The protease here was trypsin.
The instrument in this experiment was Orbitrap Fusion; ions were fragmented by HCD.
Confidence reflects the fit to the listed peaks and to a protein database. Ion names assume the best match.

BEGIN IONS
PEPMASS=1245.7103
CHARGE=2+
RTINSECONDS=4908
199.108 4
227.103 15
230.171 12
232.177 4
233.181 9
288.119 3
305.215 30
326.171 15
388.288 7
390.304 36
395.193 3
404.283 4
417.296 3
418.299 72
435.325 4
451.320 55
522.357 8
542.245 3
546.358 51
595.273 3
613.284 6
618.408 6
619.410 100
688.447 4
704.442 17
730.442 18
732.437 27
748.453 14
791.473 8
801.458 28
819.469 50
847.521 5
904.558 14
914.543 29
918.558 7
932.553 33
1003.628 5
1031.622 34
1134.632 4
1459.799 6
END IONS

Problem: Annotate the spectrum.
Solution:
451.320 y1
522.357 y2
619.410 y3
748.453 y4
847.521 y5
918.558 y6
1134.632 y8
1459.799 y11
418.299 b1
546.358 b2
732.437 b3
819.469 b4
932.553 b5
1031.622 b6
730.442 y4-H2O
801.458 b4-H2O
914.543 b5-H2O
390.304 a1
704.442 a3
791.473 a4
904.558 a5
1003.628 a6
199.108 PE-CO internal
227.103 PE internal
288.119 SEA internal
326.171 VPE internal
542.245 PEVSE internal
613.284 PEVSEA internal
305.215 cleaved tag

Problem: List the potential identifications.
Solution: [+304.2071]-IQWSIVPEVSEAVEPAK[+304.2071] (prob. 0.99)

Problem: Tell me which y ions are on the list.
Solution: y1, y2, y3, y4, y5, y6, y8 and y11.